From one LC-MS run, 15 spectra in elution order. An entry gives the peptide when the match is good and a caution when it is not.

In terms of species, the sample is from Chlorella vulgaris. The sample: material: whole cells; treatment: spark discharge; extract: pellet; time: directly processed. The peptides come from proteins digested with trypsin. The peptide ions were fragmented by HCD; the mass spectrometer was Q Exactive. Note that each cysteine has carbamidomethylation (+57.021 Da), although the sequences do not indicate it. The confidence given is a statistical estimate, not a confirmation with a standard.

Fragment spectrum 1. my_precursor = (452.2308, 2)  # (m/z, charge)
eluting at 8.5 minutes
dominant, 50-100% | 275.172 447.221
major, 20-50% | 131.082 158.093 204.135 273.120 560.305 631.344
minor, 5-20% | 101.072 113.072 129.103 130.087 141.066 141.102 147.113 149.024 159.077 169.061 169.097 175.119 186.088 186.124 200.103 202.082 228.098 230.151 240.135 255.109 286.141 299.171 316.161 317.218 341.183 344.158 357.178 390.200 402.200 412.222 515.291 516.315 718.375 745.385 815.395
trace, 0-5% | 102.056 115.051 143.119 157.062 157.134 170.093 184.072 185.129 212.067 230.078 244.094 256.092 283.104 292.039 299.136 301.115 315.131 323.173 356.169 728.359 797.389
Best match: ANSDAQLGK (good)
Labelled peaks: 204.135 y2, 273.120 b3, 158.093 a2, 631.344 y6, 186.088 b2, 129.103 y1-H2O, 130.087 y1-NH3, 255.109 b3-H2O, 186.124 y2-H2O, 147.113 y1, 815.395 y8-NH3, 317.218 y3, 718.375 y7, 169.061 b2-NH3, 101.072 imm. Q, 299.171 QLG internal, 516.315 y5, 256.092 b3-NH3, 315.131 DAQ internal

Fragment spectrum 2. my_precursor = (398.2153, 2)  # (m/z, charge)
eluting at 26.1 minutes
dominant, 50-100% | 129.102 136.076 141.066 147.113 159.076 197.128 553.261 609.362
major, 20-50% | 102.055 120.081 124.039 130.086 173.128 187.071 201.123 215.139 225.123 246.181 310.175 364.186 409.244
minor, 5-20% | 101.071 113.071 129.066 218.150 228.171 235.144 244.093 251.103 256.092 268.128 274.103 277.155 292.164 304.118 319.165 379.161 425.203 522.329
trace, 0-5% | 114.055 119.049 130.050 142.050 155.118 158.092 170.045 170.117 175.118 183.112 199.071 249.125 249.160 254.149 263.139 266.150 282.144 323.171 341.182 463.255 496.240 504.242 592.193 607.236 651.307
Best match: GESLYVK (good)
Labelled peaks: 159.076 a2, 136.076 imm. Y, 147.113 y1, 129.102 y1-H2O, 609.362 y5, 187.071 b2, 364.186 SLY internal, 102.055 imm. E, 130.086 y1-NH3, 246.181 y2, 409.244 y3, 522.329 y4, 256.092 b3-H2O, 228.171 y2-H2O, 274.103 b3, 463.255 SLYV internal

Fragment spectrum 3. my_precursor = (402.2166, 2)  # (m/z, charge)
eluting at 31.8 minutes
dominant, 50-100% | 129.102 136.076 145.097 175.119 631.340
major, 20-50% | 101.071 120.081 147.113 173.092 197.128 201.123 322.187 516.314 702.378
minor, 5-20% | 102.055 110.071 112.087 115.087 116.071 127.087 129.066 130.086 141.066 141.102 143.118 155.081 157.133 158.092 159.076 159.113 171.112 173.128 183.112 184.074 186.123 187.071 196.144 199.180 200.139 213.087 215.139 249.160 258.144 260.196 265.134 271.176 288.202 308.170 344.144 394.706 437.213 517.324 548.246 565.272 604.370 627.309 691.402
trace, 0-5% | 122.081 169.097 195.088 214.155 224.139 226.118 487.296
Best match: TADDIIR (good)
Labelled peaks: 145.097 a2, 631.340 y5, 175.119 y1, 516.314 y4, 173.092 b2, 702.378 y6, 158.092 y1-NH3, 271.176 y2-NH3, 288.202 y2, 344.144 DDI internal, 155.081 b2-H2O, 112.087 imm. R-NH3

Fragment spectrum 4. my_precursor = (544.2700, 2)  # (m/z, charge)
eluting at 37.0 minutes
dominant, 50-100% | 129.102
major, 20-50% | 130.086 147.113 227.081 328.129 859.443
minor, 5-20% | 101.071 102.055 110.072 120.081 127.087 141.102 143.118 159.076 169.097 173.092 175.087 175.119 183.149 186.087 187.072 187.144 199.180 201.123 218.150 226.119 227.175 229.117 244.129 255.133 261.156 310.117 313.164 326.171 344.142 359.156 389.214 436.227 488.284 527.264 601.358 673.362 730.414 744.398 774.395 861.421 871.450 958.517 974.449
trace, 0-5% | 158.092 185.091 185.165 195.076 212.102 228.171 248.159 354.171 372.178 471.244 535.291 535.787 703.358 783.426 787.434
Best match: IDDAGAVEAAR (fair)
Labelled peaks: 175.119 y1, 974.449 y10, 673.362 y7, 201.123 a2, 102.055 imm. E, 744.398 y8, 229.117 b2, 344.142 b3, 158.092 y1-NH3

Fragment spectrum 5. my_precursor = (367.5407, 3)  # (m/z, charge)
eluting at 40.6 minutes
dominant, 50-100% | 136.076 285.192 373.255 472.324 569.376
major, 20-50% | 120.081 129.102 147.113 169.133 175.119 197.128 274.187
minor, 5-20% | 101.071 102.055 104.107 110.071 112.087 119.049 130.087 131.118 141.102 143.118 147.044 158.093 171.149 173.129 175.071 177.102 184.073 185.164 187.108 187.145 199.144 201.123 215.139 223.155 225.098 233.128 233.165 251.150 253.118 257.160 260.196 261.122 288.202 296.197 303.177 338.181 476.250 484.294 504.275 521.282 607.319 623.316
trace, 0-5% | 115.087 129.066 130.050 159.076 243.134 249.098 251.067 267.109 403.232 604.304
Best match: no peptide assigned

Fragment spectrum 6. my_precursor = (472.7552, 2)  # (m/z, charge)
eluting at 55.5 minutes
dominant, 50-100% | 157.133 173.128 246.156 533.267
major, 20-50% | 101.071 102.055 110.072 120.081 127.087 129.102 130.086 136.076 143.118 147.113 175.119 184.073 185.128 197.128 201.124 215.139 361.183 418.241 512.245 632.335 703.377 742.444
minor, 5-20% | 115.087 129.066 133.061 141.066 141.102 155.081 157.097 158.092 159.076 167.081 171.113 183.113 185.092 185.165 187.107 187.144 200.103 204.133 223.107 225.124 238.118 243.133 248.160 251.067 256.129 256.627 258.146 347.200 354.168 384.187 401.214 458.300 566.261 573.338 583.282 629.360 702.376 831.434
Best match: IEEVDIAR (fair)
Labelled peaks: 246.156 y2, 175.119 y1, 215.139 a2, 102.055 imm. E, 702.376 y6, 573.338 y5, 225.124 b2-H2O, 158.092 y1-NH3, 243.133 b2, 831.434 y7, 354.168 b3-H2O

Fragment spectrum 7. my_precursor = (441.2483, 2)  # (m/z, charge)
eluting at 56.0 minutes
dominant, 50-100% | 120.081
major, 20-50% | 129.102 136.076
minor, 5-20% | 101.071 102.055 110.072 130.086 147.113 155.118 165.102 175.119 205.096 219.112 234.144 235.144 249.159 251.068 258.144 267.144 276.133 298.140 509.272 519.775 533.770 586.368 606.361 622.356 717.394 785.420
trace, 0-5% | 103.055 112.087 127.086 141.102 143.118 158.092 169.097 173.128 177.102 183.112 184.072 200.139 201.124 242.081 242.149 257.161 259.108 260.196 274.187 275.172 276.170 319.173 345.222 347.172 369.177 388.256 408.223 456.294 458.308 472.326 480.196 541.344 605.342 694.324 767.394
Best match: FQAFLQK (fair)
Labelled peaks: 120.081 imm. F, 129.102 y1-H2O, 147.113 y1, 130.086 y1-NH3, 606.361 y5, 101.071 imm. Q, 258.144 y2-NH3, 717.394 y6-NH3, 276.133 b2, 257.161 y2-H2O, 275.172 y2, 388.256 y3, 259.108 b2-NH3, 347.172 b3, 319.173 a3

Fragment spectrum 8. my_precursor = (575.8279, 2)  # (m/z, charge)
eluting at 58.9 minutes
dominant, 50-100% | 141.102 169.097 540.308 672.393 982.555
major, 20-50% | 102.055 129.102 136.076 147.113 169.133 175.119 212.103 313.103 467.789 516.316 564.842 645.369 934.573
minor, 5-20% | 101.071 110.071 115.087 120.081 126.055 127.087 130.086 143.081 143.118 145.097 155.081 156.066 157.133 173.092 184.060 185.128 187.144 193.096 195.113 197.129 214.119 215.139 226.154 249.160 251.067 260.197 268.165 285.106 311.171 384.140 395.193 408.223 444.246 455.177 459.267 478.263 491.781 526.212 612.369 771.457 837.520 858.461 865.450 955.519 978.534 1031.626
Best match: APPNVPESVLK (good)
Labelled peaks: 141.102 a2, 982.555 y9, 169.097 b2, 672.393 y6, 540.308 y10++, 129.102 y1-H2O, 147.113 y1, 102.055 imm. E, 130.086 y1-NH3, 311.171 PNV internal, 491.781 y9++, 260.197 y2, 771.457 y7, 408.223 PPNV internal

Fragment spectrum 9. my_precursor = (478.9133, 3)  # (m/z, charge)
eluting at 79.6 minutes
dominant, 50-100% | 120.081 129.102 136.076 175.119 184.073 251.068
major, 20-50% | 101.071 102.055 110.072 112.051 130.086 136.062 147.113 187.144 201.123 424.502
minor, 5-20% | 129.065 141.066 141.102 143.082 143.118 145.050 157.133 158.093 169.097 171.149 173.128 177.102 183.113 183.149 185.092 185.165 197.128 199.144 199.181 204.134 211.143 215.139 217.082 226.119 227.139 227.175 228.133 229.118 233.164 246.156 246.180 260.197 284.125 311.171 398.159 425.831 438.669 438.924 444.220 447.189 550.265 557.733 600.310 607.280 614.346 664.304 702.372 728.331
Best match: GGLTISELNEM[Oxidation]VR (good)
Labelled peaks: 175.119 y1, 102.055 imm. E, 158.093 y1-NH3, 600.310 y5-CH4SO, 228.133 b3, 664.304 y5, 550.265 y4, 311.171 b4-H2O

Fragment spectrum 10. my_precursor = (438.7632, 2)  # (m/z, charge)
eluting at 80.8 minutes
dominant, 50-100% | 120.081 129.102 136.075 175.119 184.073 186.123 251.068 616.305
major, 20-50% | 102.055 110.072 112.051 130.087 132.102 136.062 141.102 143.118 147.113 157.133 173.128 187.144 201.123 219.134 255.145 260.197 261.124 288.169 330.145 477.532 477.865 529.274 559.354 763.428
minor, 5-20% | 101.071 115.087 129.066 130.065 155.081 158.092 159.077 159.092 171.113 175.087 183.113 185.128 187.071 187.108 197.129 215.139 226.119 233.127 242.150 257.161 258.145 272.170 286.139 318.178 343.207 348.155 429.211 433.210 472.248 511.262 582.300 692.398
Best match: LADGLFIK (tentative)
Labelled peaks: 120.081 imm. F, 129.102 y1-H2O, 147.113 y1, 157.133 a2, 130.087 y1-NH3, 260.197 y2, 763.428 y7, 185.128 b2, 692.398 y6

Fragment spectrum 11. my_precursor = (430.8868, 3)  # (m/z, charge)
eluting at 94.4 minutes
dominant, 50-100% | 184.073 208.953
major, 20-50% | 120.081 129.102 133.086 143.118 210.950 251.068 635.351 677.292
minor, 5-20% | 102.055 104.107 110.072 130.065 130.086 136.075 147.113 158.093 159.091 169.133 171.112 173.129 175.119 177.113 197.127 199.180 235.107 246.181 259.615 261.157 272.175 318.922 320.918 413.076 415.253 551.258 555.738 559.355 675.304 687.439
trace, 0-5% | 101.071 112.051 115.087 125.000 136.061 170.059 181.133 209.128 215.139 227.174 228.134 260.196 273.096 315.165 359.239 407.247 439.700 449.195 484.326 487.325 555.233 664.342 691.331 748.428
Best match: none found

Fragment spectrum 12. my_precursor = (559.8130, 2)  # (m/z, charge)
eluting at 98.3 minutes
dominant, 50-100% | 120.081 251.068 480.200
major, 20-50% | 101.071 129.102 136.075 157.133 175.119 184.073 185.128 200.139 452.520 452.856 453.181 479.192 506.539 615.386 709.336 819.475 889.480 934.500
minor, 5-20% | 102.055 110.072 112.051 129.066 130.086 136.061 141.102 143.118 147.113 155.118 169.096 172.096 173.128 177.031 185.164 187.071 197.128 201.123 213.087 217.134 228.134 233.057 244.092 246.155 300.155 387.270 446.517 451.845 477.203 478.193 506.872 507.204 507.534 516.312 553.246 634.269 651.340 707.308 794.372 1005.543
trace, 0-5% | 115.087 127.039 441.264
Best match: LADGFVELVR (good)
Labelled peaks: 120.081 imm. F, 934.500 y8, 175.119 y1, 157.133 a2, 819.475 y7, 615.386 y5, 185.128 b2, 1005.543 y9, 102.055 imm. E, 516.312 y4, 244.092 ADG internal, 300.155 b3, 387.270 y3

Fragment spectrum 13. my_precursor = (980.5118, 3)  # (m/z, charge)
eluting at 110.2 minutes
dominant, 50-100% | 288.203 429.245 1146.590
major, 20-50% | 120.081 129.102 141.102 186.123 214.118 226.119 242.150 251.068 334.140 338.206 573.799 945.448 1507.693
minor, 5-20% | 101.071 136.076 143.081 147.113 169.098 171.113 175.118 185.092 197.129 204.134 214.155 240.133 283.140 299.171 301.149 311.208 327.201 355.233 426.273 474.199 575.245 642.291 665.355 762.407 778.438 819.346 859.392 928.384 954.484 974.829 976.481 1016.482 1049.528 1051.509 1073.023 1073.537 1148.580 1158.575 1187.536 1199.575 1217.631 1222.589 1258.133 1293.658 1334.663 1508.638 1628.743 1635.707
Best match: QLLAAQGLIAAPERPPDEDGPGGSGLPGAGK (good)
Labelled peaks: 429.245 y5, 242.150 b2, 1507.693 y17, 186.123 y2-H2O, 129.102 y1-H2O, 226.119 PGA internal, 945.448 y20++, 338.206 b3-NH3, 214.155 a2, 974.829 prec-NH3+++, 204.134 y2, 954.484 y12, 355.233 b3, 101.071 a1, 1016.482 y22++, 299.171 QGL internal, 147.113 y1, 1073.023 y23++, 1051.509 y13-H2O, 665.355 b7-NH3, 240.133 AAP internal, 426.273 b4, 283.140 PGAG internal, 778.438 b8-NH3

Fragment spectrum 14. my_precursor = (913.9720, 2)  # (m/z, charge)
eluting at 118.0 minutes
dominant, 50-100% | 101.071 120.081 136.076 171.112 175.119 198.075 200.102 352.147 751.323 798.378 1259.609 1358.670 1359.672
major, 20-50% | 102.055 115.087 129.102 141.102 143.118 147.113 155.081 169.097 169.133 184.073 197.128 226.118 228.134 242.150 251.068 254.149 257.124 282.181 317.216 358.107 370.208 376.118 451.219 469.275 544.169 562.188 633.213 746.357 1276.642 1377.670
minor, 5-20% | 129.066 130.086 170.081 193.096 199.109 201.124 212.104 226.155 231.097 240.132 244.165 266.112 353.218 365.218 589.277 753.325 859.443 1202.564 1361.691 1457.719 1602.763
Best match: GLAQVVGDDLLCTNPVR (firm)
Labelled peaks: 1259.609 y11, 1359.672 y12 isotope, 1358.670 y12, 171.112 b2, 101.071 imm. Q, 175.119 y1, 143.118 a2, 370.208 b4, 746.357 y6, 242.150 b3, 469.275 b5, 1202.564 y10, 1457.719 y13, 859.443 y7

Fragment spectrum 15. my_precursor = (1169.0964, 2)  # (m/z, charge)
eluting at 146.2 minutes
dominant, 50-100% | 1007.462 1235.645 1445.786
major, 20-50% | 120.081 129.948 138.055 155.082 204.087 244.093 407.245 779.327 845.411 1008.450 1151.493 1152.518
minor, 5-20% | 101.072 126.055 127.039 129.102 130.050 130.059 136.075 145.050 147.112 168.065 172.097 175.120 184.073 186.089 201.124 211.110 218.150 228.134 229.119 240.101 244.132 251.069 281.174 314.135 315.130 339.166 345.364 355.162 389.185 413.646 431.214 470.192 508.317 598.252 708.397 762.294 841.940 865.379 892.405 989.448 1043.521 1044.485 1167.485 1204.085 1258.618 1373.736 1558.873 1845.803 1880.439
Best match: ENIDSGYLPLPTDLTYEGLVK (good)
Labelled peaks: 1445.786 y13, 1235.645 y11, 244.093 b2, 779.327 b7, 989.448 b9, 1558.873 y14, 129.102 y1-H2O, 136.075 imm. Y, 892.405 b8, 598.252 b6-H2O, 708.397 y6, 147.112 y1, 431.214 TDLT internal, 314.135 PTD internal, 339.166 b3-H2O, 762.294 b7-NH3